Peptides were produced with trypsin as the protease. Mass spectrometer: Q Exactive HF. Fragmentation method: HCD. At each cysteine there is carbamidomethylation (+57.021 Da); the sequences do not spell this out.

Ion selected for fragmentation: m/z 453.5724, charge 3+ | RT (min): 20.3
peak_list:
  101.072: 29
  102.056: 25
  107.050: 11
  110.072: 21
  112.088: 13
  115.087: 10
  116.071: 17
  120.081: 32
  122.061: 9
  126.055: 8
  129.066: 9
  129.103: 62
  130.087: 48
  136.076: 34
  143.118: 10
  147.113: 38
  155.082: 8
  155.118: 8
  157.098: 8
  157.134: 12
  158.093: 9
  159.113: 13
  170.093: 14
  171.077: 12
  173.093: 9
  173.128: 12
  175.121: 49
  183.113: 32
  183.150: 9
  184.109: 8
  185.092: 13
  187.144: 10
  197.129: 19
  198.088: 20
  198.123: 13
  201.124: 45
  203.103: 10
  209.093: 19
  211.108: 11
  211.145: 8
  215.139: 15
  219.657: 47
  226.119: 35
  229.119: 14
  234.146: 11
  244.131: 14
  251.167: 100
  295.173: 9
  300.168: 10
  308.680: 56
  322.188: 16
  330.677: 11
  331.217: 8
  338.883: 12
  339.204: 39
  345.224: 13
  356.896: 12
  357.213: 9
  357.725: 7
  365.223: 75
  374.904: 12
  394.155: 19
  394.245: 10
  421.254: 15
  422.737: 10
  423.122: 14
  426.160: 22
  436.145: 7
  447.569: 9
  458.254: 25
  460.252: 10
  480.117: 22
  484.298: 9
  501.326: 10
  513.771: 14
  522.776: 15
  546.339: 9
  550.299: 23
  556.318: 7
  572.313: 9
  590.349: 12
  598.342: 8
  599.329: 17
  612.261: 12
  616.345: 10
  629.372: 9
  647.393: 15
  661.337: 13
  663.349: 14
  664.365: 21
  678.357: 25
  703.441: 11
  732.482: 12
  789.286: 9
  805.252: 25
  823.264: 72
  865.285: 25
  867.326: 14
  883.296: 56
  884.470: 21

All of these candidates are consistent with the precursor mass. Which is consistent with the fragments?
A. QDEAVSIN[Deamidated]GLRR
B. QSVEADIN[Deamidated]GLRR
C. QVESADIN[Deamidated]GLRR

QSVEADIN[Deamidated]GLRR, listed as B.

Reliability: high
Matched peaks:
mz,ion
101.072,a1
102.056,Imm-E
112.088,Imm-R-NH3
158.093,y1-NH3
175.121,y1
198.088,b2-H2O
251.167,y4++
300.168,y5-NH3++
308.680,y5++
331.217,y2
365.223,y6++
422.737,y7++
447.569,p-H2O+++
458.254,y8++
484.298,y4-NH3
501.326,y4
513.771,y9-H2O++
522.776,y9++
572.313,y10++
599.329,y5-NH3
612.261,b6-H2O
616.345,y5